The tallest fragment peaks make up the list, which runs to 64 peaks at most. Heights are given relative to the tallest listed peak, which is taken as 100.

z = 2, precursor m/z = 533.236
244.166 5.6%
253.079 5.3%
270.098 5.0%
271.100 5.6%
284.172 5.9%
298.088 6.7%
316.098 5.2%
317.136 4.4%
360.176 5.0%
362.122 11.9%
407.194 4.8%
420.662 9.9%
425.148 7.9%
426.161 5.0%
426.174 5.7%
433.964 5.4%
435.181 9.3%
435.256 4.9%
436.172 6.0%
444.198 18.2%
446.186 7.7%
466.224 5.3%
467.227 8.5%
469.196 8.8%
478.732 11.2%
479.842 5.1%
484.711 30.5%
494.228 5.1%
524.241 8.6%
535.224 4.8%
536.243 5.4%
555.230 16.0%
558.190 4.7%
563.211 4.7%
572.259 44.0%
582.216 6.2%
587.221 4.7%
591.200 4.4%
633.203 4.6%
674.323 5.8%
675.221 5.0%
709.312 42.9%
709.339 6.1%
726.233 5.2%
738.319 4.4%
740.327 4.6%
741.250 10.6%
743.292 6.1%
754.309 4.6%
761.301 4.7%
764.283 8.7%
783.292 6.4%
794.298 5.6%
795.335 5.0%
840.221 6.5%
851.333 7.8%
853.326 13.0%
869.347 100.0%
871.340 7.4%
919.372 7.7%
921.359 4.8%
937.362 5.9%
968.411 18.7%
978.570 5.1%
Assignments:
y2 284.17
y3 444.20
y4 572.26
y5 709.31
y6 869.35
y6++ 435.18
y7 968.41
y7++ 484.71
b7 919.37
y4-NH3 555.23
b6-H2O 764.28
precursor-H2O++ 524.24
int(HQC(cam)H) 563.21
Candidates, best first:
- PVC(cam)HQC(cam)HK 99%
Elemental formula: C43H68N16O12S2 | Matched intensity: 50% | Cleavages seen: 7 of 7 | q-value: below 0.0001 | Precursor neutral mass: 1064.457 Da | Peptide ends: one end was not made by the enzyme | Stretches of unproven order: none

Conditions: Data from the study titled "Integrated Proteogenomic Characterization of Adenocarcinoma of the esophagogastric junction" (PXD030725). The biological material was derived from Homo sapiens. Sample details: material: esophagogastric junction tissue. Protease for the digest: trypsin. Instrument of acquisition: autoflex.